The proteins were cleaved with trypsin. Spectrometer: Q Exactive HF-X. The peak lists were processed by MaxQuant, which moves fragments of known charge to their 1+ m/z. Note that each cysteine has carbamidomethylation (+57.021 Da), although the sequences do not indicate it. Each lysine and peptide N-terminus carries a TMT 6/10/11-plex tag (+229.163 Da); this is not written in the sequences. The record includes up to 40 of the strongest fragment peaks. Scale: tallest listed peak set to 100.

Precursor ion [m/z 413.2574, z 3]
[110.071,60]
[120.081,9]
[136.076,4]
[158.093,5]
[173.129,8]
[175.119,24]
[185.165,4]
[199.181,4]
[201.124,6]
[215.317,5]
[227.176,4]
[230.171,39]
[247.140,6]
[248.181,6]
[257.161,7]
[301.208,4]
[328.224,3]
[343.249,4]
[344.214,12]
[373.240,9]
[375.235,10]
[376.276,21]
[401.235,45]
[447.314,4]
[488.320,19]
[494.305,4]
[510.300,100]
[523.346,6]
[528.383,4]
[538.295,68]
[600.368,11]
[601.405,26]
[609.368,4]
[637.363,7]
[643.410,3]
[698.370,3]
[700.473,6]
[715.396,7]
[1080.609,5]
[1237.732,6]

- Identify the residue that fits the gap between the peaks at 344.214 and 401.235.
  That is a gap of 57.021, so it matches glycine (G) (residue mass 57.021).

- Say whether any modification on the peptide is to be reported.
  No, there is none to report.

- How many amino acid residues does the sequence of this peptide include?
  Its length is 9 residues.

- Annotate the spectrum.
  immonium H at 110.071; y1-NH3+ at 158.093; internal TV-CO at 173.129; y1+ at 175.119; internal LL-CO at 199.181; internal TV at 201.124; internal LL at 227.176; whole tag at 230.171; y2-NH3+ at 257.161; y5++ at 301.208; internal LLT at 328.224; b1+ at 344.214; a2+ at 373.240; y3+ at 375.235; b2+ at 401.235; y4+ at 488.320; a3+ at 510.300; b3+ at 538.295; y5+ at 601.405; a4+ at 609.368; b4+ at 637.363; y6+ at 700.473

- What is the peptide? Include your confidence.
  NGHVLLTVR - 99%

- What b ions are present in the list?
  b1, b2, b3 and b4.